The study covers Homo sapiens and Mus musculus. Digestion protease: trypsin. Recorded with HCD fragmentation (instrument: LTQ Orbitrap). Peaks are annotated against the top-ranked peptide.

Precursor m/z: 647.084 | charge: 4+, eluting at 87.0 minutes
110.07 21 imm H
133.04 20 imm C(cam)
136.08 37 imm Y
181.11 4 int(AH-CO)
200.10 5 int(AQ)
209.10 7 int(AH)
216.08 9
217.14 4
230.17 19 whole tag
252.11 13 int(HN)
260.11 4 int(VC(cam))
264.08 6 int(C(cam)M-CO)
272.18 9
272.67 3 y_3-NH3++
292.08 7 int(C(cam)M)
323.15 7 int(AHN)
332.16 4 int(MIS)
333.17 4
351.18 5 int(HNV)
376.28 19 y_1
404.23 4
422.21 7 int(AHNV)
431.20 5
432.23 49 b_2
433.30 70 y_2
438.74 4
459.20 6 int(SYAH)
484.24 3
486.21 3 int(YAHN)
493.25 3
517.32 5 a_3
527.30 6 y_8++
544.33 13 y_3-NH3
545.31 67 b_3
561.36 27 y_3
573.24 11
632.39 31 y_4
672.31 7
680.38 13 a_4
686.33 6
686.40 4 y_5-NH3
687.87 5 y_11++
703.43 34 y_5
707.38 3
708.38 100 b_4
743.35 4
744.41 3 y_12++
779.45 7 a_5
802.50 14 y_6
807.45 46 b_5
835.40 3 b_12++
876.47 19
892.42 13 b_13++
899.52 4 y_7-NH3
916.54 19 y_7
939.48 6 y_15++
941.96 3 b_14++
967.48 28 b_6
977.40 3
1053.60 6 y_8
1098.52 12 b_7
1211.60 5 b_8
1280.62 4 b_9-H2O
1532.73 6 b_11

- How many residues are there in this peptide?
  It contains 19 residues.

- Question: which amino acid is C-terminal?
  Lysine [K].

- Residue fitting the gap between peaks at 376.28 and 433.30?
  Subtraction gives 57.02, which matches the residue mass of glycine (G) (57.02).

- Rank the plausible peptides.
  (tmt)-SDIYVC(cam)MISYAHNVAAQGK(tmt) - 0.99

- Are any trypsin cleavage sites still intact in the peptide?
  No.

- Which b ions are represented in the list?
  b2, b3, b4, b5, b6, b7, b8, b11, b12, b13 and b14.

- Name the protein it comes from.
  Rab GDP dissociation inhibitor alpha (GDI1, P31150, Homo sapiens), residues 330 to 348; the same sequence is also encoded elsewhere (other genes: 1).

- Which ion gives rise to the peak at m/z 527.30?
  At m/z 527.30 the ion is y_8++, which denotes the last 8 residues (HNVAAQGK), charge 2+.